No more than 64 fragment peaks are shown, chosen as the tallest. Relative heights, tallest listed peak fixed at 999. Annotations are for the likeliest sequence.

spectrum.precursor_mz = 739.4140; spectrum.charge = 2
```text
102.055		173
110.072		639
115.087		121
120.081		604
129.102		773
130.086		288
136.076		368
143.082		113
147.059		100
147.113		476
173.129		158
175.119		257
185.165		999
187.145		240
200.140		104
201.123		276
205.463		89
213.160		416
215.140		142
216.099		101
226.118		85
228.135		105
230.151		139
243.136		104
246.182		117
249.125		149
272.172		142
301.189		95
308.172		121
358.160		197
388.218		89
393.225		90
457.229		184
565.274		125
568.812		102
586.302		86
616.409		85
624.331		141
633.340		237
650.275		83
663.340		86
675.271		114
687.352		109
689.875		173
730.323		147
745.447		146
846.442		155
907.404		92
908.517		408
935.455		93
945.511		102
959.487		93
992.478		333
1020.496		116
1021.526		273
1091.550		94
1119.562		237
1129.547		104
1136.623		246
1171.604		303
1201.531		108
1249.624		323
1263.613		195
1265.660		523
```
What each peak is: {"102.055": "Imm-E", "129.102": "y1-H2O", "130.086": "y1-NH3", "136.076": "Imm-Y", "147.113": "y1", "185.165": "a2", "213.160": "b2", "246.182": "y2", "358.160": "IED internal", "457.229": "b4", "568.812": "y9++", "616.409": "y5", "624.331": "y10-H2O++", "633.340": "y10++", "689.875": "y11++", "745.447": "y6", "908.517": "y7", "1119.562": "b9", "1136.623": "y9", "1265.660": "y10"}
What it could be: {"VIEDIYEKEIVK": "99%"}
Modified residues: none | Molecular formula: C68H112N14O22 | Bond coverage: 10 of 11 | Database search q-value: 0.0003 | Neutral mass: 1476.813 Da

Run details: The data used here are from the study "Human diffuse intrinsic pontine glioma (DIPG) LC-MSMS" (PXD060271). Material from Homo sapiens was analysed. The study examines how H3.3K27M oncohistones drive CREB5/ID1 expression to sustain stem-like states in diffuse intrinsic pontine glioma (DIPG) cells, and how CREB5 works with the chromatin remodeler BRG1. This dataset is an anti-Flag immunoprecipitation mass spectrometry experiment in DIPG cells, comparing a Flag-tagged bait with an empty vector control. The digestion used trypsin. Fragmentation was carried out by HCD, with Q Exactive HF as the instrument.